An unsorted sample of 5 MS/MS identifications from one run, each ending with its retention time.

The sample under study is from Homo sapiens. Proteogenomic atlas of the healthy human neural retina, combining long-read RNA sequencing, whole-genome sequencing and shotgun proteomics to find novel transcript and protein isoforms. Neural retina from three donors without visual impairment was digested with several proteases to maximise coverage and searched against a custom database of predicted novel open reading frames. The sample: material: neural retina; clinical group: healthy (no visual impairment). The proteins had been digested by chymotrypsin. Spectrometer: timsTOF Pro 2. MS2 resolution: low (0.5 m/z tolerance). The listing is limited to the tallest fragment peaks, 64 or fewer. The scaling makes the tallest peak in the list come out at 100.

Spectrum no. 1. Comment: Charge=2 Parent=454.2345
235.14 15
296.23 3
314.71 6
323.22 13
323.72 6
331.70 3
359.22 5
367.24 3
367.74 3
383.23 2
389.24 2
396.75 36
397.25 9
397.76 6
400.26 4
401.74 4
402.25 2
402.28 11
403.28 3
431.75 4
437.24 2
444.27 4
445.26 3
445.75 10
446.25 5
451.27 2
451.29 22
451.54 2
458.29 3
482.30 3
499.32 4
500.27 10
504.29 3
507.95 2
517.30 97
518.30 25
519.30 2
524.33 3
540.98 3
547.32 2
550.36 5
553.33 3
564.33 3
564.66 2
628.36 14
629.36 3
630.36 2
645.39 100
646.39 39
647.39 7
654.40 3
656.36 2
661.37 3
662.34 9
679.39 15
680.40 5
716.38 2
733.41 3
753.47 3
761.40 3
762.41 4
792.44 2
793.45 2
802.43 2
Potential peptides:
1. DFKDRVQ: 99%
Annotated peaks: a2 = 235.14, y5++ = 323.22, y6++ = 396.75, y3 = 402.28, y3 13C = 403.28, y4-H2O = 499.32, y4-NH3 = 500.27, y4 = 517.30, y4 13C = 518.30, y5-NH3 = 628.36, y5-NH3 13C = 629.36, y5 = 645.39, y5 13C = 646.39, b5 = 662.34, b6 = 761.40, y6 = 792.44
RT: 10.1 min

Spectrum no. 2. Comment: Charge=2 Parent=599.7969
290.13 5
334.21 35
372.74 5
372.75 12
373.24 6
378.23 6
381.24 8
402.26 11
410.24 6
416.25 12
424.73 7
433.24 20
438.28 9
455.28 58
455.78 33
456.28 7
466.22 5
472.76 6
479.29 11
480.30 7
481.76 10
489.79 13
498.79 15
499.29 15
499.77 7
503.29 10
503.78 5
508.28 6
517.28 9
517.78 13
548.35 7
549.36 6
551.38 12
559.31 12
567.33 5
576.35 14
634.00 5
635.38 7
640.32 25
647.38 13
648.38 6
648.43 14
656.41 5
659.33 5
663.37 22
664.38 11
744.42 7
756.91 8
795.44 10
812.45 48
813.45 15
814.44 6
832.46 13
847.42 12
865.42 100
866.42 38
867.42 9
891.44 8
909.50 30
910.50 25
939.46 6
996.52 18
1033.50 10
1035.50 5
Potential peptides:
1. SDSPPRPQPAF: 99%
Annotated peaks: b3 = 290.13, y3 = 334.21, b8++ = 433.24, y8++ = 455.28, b5-H2O = 466.22, b9++ = 481.76, y9++ = 498.79, b10++ = 517.28, y5 = 559.31, b6 = 640.32, y7-NH3 = 795.44, y7 = 812.45, y7 13C = 813.45, b8-H2O = 847.42, b8 = 865.42, b8 13C = 866.42, y8 = 909.50, y9 = 996.52, b10 = 1033.50
RT: 19.0 min

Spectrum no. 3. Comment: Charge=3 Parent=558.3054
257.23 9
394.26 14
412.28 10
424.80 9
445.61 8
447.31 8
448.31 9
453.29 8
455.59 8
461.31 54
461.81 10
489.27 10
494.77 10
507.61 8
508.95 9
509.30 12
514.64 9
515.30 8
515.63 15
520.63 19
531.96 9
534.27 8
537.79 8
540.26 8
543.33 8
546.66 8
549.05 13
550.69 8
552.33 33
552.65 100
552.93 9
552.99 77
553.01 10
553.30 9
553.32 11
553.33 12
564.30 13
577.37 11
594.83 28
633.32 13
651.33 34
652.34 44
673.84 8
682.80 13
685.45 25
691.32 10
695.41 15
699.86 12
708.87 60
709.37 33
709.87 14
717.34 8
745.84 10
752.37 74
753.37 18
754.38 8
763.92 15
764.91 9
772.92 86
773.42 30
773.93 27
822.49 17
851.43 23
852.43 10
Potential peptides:
1. KKIDLSHVTSKC[+57.0215]GSL: 99%
Annotated peaks: b2 = 257.23, b8++ = 461.31, y9++ = 494.77, parent-H2O+++ = 552.65, y5 = 564.30, y11++ = 594.83, y6-H2O = 633.32, y6 = 651.33, y12++ = 652.34, b6 = 685.45, b12++ or y13-H2O++ = 699.86, y13++ = 708.87, y7 = 752.37, y7 13C = 753.37, y14++ = 772.92, b7 = 822.49, y8 = 851.43, y8 13C = 852.43
RT: 15.7 min

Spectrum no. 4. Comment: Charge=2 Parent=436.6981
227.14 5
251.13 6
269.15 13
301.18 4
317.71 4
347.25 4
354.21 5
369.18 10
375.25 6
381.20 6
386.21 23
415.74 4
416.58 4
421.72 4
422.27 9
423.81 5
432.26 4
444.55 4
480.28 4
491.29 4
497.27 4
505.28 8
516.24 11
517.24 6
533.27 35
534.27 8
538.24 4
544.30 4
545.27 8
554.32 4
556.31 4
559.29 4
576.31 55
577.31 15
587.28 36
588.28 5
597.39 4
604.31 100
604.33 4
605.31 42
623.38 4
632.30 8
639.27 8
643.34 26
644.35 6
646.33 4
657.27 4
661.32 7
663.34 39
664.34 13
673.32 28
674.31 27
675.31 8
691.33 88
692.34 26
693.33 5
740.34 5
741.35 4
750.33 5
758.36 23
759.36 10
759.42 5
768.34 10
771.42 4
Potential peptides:
1. NDRFASY: 99%
Annotated peaks: y2-H2O = 251.13, y2 = 269.15, b3-NH3 = 369.18, b3 = 386.21, a4 = 505.28, b4-NH3 = 516.24, b4 = 533.27, b4 13C = 534.27, b5-NH3 = 587.28, b5-NH3 13C = 588.28, b5 = 604.31, y5 = 643.34, y5 13C = 644.35, b6-H2O = 673.32, b6 = 691.33, b6 13C = 692.34, y6-H2O = 740.34, y6 = 758.36, y6 13C = 759.36
RT: 15.2 min

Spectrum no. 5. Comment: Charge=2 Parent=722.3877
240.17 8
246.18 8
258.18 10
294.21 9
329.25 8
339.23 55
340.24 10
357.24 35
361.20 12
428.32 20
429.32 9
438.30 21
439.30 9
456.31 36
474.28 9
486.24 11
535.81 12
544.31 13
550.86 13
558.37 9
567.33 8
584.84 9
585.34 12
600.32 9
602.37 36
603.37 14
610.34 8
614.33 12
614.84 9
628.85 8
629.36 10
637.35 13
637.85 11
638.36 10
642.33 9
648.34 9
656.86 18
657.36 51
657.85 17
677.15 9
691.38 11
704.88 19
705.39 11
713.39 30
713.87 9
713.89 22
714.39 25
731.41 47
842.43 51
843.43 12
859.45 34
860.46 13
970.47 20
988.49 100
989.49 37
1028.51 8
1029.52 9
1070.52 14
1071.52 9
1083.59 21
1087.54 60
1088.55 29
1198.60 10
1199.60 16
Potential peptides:
1. GLSVVEQEKLDNL: 99%
Annotated peaks: b3-H2O = 240.17, y2 = 246.18, b3 = 258.18, a4 = 329.25, b4-H2O = 339.23, b4 = 357.24, y3 = 361.20, a5 = 428.32, b5-H2O = 438.30, b5 = 456.31, y4 = 474.28, y9++ = 544.31, b6-H2O = 567.33, b6 = 585.34, y5 = 602.37, y5 13C = 603.37, y11++ = 637.35, y6 = 731.41, b8 = 842.43, b8 13C = 843.43, y7 = 859.45, y7 13C = 860.46, b9 = 970.47, y8 = 988.49, y8 13C = 989.49, y9-NH3 = 1070.52, y9-NH3 13C = 1071.52, b10 = 1083.59, y9 = 1087.54, y9 13C = 1088.55, b11 = 1198.60
RT: 28.2 min